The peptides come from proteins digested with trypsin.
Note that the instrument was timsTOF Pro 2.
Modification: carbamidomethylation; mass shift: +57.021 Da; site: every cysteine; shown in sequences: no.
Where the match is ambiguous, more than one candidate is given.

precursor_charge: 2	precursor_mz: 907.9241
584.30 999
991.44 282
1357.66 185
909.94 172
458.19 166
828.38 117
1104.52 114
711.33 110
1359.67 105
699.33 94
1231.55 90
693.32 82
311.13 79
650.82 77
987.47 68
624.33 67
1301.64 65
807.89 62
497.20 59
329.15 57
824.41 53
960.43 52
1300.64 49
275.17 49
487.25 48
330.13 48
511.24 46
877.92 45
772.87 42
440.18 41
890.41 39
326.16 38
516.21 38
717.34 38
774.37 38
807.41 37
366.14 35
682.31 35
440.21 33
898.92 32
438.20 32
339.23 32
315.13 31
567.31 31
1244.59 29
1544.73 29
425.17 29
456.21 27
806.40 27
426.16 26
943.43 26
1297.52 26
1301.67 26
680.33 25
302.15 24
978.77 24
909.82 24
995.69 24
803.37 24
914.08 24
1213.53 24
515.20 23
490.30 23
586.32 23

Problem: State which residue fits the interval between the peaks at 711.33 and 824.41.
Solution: The step is 113.08; leucine or isoleucine (L/I) has residue mass 113.08 and matches it.

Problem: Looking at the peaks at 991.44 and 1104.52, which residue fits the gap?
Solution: The residue mass of leucine or isoleucine (L/I) is 113.08, which matches the gap of 113.08.

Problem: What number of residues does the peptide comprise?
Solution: Residues: 17.

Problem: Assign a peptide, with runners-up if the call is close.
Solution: EAAGEGPVLYEDPPDQK
Posterior probability: 0.99

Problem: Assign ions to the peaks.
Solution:
| m/z | ion |
|---|---|
| 275.17 | y2 |
| 311.13 | b4-18 |
| 329.15 | b4 |
| 425.17 | int. DPPD |
| 438.20 | int. PPDQ |
| 440.18 | b5-18 |
| 458.19 | b5 |
| 487.25 | y4 |
| 497.20 | b6-18 |
| 515.20 | b6 |
| 584.30 | y5 |
| 650.82 | y11^2 |
| 682.31 | y6-17 |
| 693.32 | b8-18 |
| 699.33 | y6 |
| 711.33 | b8 |
| 717.34 | int. PVLYED |
| 806.40 | b9-18 |
| 807.89 | y15^2 |
| 824.41 | b9 |
| 828.38 | y7 |
| 898.92 | precursor-18^2 |
| 987.47 | b10 |
| 991.44 | y8 |
| 1104.52 | y9 |
| 1213.53 | b12-18 |
| 1231.55 | b12 |
| 1300.64 | y11 |
| 1301.64 | y11+i |
| 1357.66 | y12 |

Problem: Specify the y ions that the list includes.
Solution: y2, y4, y5, y6, y7, y8, y9, y11, y12 and y15.

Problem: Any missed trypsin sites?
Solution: None were missed.

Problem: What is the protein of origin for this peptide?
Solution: DNA repair nuclease/redox regulator APEX1 (Apex1, P28352), residues 35 to 51.

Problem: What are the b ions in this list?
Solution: b4, b5, b6, b8, b9, b10 and b12.